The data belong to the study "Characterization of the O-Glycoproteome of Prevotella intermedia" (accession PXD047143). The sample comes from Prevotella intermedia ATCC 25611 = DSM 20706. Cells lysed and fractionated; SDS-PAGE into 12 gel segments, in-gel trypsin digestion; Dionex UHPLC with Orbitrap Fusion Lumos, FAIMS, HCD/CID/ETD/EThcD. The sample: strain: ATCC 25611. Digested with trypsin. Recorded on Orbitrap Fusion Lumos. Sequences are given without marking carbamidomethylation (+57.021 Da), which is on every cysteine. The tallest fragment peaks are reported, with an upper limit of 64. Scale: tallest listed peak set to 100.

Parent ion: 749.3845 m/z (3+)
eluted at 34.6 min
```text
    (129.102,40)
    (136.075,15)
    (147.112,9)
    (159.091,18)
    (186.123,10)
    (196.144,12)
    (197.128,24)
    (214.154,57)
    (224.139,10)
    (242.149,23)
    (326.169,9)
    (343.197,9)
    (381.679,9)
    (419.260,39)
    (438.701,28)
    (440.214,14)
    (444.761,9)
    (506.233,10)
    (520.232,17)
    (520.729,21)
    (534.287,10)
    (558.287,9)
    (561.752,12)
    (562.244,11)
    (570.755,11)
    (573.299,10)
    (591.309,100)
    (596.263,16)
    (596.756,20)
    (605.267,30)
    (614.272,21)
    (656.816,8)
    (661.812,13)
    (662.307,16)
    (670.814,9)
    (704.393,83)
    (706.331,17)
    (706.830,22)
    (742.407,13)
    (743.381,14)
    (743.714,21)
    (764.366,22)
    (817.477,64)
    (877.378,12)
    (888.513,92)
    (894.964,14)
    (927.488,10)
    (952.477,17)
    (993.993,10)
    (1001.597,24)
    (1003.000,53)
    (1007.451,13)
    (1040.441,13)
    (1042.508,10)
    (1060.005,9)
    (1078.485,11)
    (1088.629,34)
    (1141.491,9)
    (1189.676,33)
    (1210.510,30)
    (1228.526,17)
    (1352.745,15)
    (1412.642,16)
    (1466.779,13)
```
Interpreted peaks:
mz,ion
147.11,y1 +K
419.26,y4 +SGK
534.29,y5 +D
591.31,y6 +G
704.39,y7 +L
817.48,y8 +L
888.51,y9 +A
444.76,y9(2+)
1001.60,y10 +I
1088.63,y11 +S
1189.68,y12 +T
1352.75,y13 +Y
1466.78,y14 +N
894.96,y17(2+) +GQH
952.48,y18(2+) +D
1003.00,y19(2+) +T
242.15,b2 +QL
343.20,b3 +T
129.10,y1-H2O
573.30,y6-H2O
993.99,y19-H2O(2+)
224.14,b2-H2O
326.17,b3-NH3
440.21,b4-H2O
381.68,b7-H2O(2+)
877.38,b8-NH3
438.70,b8-H2O(2+)
1040.44,b9-NH3
520.23,b9-H2O(2+)
520.73,b9-NH3(2+)
1141.49,b10-NH3
570.76,b10-H2O(2+)
1228.53,b11-NH3
614.27,b11-H2O(2+)
670.81,b12-H2O(2+)
1412.64,b13-NH3
706.33,b13-H2O(2+)
706.83,b13-NH3(2+)
214.15,a2
743.38,parent-H2O(3+)
743.71,parent-NH3(3+)
186.12,internal GK
136.08,imm(Y)
ID: QLTDGQHNYTSIALLGDSGKK (very high)
Chemical formula: C96H156N28O34
Calculated mass: 2245.1339 Da
Precursor error: -1.0 ppm
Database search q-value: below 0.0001
Neutral mass: 2245.132 Da
Residues whose order the peaks leave open: Q1-L2, G5-H7, S18-K20